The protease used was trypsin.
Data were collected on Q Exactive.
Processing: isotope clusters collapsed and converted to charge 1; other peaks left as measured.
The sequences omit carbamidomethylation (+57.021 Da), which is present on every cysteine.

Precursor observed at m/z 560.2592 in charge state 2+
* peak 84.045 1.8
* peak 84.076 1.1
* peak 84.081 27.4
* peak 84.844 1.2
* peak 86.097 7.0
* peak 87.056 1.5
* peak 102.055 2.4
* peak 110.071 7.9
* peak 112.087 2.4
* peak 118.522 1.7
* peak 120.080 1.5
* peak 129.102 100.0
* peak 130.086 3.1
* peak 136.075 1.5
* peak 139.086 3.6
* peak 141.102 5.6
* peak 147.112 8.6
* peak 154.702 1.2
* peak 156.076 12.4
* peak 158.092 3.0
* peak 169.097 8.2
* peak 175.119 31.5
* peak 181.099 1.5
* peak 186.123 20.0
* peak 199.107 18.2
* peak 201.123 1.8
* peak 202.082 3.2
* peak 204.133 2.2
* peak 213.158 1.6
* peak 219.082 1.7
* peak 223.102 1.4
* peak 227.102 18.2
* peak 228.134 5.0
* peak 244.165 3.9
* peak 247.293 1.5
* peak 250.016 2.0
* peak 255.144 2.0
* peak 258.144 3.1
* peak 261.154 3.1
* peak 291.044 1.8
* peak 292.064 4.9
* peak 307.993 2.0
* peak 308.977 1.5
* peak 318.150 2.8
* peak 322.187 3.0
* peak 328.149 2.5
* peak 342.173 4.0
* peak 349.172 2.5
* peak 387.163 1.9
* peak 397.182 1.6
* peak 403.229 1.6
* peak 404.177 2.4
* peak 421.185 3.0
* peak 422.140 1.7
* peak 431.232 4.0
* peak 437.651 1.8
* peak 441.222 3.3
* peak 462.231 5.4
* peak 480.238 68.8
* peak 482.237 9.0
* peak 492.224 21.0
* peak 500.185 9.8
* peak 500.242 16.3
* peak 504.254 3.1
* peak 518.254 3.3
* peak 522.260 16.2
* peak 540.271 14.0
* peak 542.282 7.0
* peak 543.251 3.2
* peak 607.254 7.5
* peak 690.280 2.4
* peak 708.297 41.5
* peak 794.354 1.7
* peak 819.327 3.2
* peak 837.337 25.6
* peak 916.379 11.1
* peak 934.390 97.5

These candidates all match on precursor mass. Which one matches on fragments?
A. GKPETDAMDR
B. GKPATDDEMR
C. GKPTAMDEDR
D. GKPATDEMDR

A, that is, GKPETDAMDR.

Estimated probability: 0.99
Interpreted peaks: y1 = 175.119, y3 = 421.185, y4 = 492.224, y5 = 607.254, y6 = 708.297, y7 = 837.337, y8 = 934.390, b2 = 186.123, y1-NH3 = 158.092, y6-H2O = 690.280, y7-H2O = 819.327, y8-H2O = 916.379, b2-NH3 = 169.097, int PET = 328.149, imm(E-H2O) = 84.045, imm(K-NH3) = 84.081, imm(E) = 102.055, imm(R-NH3) = 112.087